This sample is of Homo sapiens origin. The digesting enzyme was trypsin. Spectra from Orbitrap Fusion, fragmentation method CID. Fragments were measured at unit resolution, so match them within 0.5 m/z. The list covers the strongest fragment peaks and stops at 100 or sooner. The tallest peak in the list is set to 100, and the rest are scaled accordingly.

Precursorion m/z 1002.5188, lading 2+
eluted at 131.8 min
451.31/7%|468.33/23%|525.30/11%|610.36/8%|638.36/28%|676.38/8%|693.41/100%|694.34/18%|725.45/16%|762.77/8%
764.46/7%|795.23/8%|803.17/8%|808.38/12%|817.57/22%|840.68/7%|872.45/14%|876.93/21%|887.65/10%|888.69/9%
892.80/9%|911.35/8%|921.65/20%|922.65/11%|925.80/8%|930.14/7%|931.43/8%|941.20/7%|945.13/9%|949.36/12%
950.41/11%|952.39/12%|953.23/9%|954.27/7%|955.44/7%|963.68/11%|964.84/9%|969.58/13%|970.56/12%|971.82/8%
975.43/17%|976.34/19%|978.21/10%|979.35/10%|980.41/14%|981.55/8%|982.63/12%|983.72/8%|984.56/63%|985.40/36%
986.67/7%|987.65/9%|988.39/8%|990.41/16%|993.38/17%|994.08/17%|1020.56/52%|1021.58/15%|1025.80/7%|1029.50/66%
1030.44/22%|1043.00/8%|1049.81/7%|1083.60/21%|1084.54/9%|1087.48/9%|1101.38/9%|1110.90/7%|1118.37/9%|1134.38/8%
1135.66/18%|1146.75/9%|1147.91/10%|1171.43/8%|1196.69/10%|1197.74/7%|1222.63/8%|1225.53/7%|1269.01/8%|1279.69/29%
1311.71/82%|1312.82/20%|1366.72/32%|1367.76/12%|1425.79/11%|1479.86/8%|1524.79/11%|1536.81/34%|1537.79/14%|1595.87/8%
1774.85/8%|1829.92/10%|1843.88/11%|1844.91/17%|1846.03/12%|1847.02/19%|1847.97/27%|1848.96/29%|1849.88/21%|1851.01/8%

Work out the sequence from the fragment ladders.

The precursor is at m/z 1002.5188, its charge is 2+, and its neutral mass is 2003.023 Da.

y ladder from the C-terminus, baseline water + proton = 19.018:
y? 693.41: +674.39 = a stretch of undetermined residues
y? 808.38: +114.97 = D
y? 921.65: +113.27 = L/I
y? 1020.56: +98.91 = V
y? 1135.66: +115.10 = D
y? 1222.63: +86.97 = S
y? 1279.69: +57.06 = G
y? 1366.72: +87.03 = S
y? 1479.86: +113.14 = L/I
y? 1536.81: +56.95 = G
From the final y ion to the whole peptide (MH+): 467.22 = Y with the terminal +304.21

b ladder (N-terminus first), start = proton (1.007):
b1 468.33: +467.32 = Y with the terminal +304.21
b2 525.30: +56.97 = G
b3 638.36: +113.06 = L/I
b4 725.45: +87.09 = S
b? 984.56: +259.11 = a gap, perhaps C(+57.02) + V, or M + Q
b? 1083.60: +99.04 = V
b? 1196.69: +113.09 = L/I
b? 1311.71: +115.02 = D
b? 1425.79: +114.08 = N
b? 1524.79: +99.00 = V
b? 1595.87: +71.08 = A
b? 1829.92: +234.05 = a gap, perhaps A + Y, or F + S, or H + P, or M(+15.99) + S
Beyond the last b ion, up to the whole peptide (MH+, less water): 156.10 = R

What the steps support is [TMTpro]-YGLSGSDVLDNVA[234.05 Da]R; they leave the rest open. Mass does not tell L from I, so L stands for either.

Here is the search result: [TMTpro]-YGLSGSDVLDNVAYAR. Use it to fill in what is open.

234.05: YA, 234.100 by calculation
Whole peptide: calculated 2003.028 Da, measured 2003.023.

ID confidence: confident, 99%
What each peak is: 693.41 is y6+ | 808.38 is y7+ | 921.65 is y8+ | 1020.56 is y9+ | 1135.66 is y10+ | 1222.63 is y11+ | 1279.69 is y12+ | 1366.72 is y13+ | 1479.86 is y14+ | 1536.81 is y15+ | 468.33 is b1+ | 525.30 is b2+ | 638.36 is b3+ | 725.45 is b4+ | 984.56 is b7+ | 1083.60 is b8+ | 1196.69 is b9+ | 1311.71 is b10+ | 1425.79 is b11+ | 1524.79 is b12+ | 1595.87 is b13+ | 1829.92 is b15+ | 676.38 is y6-NH3+ | 764.46 is b5-H2O+ | 610.36 is a3+ | 694.34 is y6+ isotope | 922.65 is y8+ isotope | 985.40 is b7+ isotope | 1021.58 is y9+ isotope | 1084.54 is b8+ isotope | 1197.74 is b9+ isotope | 1312.82 is b10+ isotope | 1367.76 is y13+ isotope | 1537.79 is y15+ isotope